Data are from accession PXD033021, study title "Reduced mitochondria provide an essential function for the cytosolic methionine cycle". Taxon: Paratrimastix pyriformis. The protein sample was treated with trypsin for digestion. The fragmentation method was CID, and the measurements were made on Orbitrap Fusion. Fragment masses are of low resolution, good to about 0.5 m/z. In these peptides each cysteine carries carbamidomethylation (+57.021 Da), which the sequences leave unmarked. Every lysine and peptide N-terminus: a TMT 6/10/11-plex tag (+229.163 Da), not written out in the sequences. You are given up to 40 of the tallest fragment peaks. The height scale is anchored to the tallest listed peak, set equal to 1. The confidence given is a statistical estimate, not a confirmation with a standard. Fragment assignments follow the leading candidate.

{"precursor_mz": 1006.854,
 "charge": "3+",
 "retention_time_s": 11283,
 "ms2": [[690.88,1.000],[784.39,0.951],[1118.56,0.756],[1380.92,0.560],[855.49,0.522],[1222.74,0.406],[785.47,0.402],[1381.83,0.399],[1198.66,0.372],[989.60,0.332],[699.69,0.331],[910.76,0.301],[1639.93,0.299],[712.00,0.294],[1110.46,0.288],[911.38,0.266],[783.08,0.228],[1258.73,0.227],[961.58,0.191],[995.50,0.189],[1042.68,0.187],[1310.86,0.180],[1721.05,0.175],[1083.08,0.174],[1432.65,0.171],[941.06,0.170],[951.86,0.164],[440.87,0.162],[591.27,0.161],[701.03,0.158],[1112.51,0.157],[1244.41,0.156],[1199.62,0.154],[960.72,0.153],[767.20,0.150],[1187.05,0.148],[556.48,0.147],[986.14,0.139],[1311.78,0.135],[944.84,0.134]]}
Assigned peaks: 784.39 -> y7; 855.49 -> y8; 1198.66 -> y11; 699.69 -> b4; 1110.46 -> b8; 1380.92 -> b11; 911.38 -> b15++; 1083.08 -> b18++; 1118.56 -> b19++; 785.47 -> y7 13C; 1199.62 -> y11 13C; 1381.83 -> b11 13C
Leading candidate: QIEVPAGWAQAPLETPVFAPGATEYF
Certainty: about even, 60%
Other contenders: none close
Neutral mass: 3017.540 Da